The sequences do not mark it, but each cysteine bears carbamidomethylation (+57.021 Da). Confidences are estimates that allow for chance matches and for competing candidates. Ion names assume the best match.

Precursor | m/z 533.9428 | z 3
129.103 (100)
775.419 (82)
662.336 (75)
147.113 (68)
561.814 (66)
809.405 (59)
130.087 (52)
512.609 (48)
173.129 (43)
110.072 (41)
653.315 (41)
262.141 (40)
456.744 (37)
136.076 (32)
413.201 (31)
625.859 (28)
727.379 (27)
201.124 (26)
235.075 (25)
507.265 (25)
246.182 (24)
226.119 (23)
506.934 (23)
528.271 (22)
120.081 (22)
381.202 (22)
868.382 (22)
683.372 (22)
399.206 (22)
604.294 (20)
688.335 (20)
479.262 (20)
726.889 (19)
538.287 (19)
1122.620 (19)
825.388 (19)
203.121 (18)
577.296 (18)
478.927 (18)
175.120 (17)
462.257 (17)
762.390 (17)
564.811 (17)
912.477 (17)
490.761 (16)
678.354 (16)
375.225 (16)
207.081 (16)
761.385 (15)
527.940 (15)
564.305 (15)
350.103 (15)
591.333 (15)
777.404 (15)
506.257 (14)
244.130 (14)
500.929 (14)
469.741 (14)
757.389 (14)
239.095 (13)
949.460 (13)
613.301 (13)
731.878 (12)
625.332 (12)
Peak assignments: {"y1": 147.113, "y2": 262.141, "y3": 375.225, "y4": 462.257, "y6": 662.336, "y7": 775.419, "y8": 912.477, "y8^2+": 456.744, "y10": 1122.620, "y10^2+": 561.814, "y11^2+": 625.859, "y12^2+": 683.372, "y13^2+": 726.889, "b2": 235.075, "b3": 350.103, "b6": 688.335, "b7": 825.388, "b7^2+": 413.201, "b8^2+": 469.741, "b11^2+": 613.301, "y1-H2O": 129.103, "y1-NH3": 130.087, "y2-H2O": 244.130, "b11-H2O^2+": 604.294, "a2": 207.081, "parent-CH4SO^3+": 512.609, "parent-H2O^3+": 527.940, "parent-NH3^3+": 528.271, "SL-CO internal": 173.129, "SL internal": 201.124, "immonium H": 110.072}
Best hit: M[+15.9949]SDKPLHLEASLDK
Confidence: 99%
Modifications: oxidation on M1
Mass error: +5.7 ppm
Precursor neutral mass: 1598.807 Da
Order not shown by the fragments: P5-L6, E9-A10

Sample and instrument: In terms of species, the sample is from Homo sapiens. Spectra were acquired by HCD fragmentation.